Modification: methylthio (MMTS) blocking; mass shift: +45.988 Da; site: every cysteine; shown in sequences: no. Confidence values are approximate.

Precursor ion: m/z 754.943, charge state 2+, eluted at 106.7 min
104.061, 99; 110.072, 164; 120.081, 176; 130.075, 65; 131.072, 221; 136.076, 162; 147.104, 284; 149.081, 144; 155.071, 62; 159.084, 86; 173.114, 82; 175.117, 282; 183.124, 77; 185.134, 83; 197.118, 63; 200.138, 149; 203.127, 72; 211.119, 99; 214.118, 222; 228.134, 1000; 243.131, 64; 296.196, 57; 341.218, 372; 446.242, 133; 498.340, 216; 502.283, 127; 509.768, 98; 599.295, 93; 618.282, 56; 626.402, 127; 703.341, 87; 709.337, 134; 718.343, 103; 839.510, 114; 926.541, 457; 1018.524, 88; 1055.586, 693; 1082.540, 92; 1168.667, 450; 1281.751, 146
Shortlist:
1) INIIESNVQPIIR (prob. 0.99)
Modified residues: none | Explained intensity: 58% | Cleavages seen: 8 of 12 | Protein match: Periostin (POSTN, A0A3Q2U321) | Position in protein: 672-684
Fragment ions: 175.117: y1, 200.138: a2, 214.118: internal-NV, 228.134: b2, 341.218: b3, 498.340: y4, 626.402: y5, 839.510: y7, 926.541: y8, 1055.586: y9, 1168.667: y10, 1281.751: y11

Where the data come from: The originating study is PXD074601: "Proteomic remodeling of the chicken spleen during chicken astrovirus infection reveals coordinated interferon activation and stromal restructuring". Origin (species): Gallus gallus. The sample: strain: specific-pathogen-free White Leghorn; material: spleen; time: 4 days post-infection. Proteins were subjected to digestion with trypsin. The instrument was Q Exactive.